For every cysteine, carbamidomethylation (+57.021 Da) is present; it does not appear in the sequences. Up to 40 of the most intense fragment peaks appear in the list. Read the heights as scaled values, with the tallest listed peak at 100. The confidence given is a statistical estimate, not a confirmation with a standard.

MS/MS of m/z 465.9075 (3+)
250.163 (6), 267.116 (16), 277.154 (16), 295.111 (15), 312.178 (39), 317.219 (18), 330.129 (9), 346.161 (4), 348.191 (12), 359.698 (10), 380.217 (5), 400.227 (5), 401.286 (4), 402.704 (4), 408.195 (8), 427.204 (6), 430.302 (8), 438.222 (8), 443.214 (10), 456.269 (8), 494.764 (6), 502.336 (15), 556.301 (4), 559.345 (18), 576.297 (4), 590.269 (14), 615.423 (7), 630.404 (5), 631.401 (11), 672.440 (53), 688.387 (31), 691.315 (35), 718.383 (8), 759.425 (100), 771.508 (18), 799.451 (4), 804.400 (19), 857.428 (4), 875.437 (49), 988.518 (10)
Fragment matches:
875.44 → y7
312.18 → y2
691.32 → y5
804.40 → y6
590.27 → y4
348.19 → internal-YIA
988.52 → y8
438.22 → y7(2+)
408.20 → b3
494.76 → y8(2+)
427.20 → y3
346.16 → y5(2+)
402.70 → y6(2+)
576.30 → y9(2+)
857.43 → y7-H2O
Possible identities:
- IMYIALTYDHR	99%
PTMs: none | Molecular formula: C64H98N16O17S | Intensity explained: 36% | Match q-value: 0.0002 | Cleavage: one end was not made by the enzyme | Order not shown by the fragments: I1-M2, H10-R11

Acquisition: This one is from Myxococcus xanthus DK 1622. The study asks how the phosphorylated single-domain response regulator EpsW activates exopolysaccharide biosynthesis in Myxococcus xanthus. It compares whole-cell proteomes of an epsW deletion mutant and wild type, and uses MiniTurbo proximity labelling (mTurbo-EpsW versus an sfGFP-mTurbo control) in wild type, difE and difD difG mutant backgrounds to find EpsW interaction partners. Recorded for this sample: strain: DK1622 background; material: cells. enzyme=trypsin. Setup: Orbitrap Exploris 480, HCD.